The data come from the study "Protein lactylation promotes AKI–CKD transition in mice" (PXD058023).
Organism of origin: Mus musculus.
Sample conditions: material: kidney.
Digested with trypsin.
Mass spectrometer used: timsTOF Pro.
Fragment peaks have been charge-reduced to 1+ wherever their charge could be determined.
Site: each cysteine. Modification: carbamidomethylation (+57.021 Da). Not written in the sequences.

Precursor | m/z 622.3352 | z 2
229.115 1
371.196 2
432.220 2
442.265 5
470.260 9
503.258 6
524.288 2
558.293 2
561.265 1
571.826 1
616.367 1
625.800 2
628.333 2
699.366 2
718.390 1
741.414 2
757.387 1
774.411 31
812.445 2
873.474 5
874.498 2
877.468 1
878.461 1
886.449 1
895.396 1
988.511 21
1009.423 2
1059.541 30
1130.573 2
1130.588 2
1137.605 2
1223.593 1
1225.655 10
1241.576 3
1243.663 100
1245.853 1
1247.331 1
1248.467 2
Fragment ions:
y4	432.220
y5	503.258
y7	774.411
y8	873.474
y9	988.511
y10	1059.541
y11	1130.573
b4	371.196
b5	470.260
b7	741.414
b8	812.445
y7-NH3	757.387
a5	442.265
precursor	1243.663
Likeliest peptide: LAADVGK[hydroxyisobutyryl]AGAER
Probability correct: 0.90
Calculated mass: 1242.6568 Da
Precursor error: -0.8 ppm
Matched intensity: 82%
Protein's organism: Mus musculus
Precursor neutral mass: 1242.656 Da